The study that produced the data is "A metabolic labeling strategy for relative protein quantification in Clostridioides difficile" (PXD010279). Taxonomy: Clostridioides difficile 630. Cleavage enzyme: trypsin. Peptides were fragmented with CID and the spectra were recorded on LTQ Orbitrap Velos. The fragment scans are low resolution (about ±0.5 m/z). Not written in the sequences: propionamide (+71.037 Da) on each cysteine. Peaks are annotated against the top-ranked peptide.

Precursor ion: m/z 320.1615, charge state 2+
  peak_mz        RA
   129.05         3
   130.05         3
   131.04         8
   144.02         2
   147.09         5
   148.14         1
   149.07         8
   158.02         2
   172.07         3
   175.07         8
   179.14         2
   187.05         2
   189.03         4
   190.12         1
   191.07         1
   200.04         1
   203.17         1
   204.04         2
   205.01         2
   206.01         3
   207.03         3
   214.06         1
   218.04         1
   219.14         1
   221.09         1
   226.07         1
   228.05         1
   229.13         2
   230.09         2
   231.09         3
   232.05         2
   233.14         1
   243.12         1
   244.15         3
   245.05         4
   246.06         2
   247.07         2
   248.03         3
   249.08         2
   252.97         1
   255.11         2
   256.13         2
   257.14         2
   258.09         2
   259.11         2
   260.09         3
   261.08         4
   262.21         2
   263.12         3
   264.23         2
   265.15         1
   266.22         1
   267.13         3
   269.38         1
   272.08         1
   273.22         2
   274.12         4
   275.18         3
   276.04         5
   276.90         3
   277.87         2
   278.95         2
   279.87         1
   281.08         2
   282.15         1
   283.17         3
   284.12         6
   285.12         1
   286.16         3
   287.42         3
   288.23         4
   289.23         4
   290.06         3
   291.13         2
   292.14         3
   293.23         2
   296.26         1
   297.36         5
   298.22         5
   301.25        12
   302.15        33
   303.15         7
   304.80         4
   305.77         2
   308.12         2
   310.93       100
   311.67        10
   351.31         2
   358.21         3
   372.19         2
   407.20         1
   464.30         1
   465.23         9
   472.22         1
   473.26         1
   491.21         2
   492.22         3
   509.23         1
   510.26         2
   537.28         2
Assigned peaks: none
Leading candidate: not identified
Observed mass: 638.308 Da